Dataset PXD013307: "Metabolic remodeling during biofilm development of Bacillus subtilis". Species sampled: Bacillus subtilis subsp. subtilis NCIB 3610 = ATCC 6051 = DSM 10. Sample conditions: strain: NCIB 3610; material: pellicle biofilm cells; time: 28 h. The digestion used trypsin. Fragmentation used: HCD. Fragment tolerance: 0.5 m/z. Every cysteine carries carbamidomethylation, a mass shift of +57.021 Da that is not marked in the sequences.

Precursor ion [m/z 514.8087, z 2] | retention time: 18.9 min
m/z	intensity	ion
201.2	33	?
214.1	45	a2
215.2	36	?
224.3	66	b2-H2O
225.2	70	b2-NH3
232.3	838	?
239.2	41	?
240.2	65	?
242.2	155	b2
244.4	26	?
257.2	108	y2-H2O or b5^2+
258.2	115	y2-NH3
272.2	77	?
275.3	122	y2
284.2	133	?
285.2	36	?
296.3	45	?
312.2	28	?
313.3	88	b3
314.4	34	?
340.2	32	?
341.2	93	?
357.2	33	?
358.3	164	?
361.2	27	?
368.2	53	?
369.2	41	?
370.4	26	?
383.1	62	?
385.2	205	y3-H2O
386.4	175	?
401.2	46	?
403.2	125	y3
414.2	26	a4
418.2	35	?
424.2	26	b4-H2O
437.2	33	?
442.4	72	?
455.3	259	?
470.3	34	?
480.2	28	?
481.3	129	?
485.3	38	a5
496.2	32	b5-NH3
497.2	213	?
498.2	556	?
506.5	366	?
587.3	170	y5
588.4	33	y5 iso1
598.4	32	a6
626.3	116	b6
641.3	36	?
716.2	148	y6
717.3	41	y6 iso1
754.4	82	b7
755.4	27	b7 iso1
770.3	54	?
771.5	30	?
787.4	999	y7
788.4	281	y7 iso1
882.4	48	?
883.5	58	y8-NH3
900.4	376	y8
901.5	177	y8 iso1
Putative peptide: KIAEAIQQK
Estimated confidence: 99%
Theoretical neutral mass: 1027.6026 Da
Intensity explained: 48%
Backbone bonds with an ion: 6 of 8
Source protein: Dipeptide-binding protein DppE (dppE, P26906)
Position in protein: 402-410
Organism: Bacillus subtilis
Observed mass: 1027.603 Da
Order not fixed by the main ion series: A5-I6, Q8-K9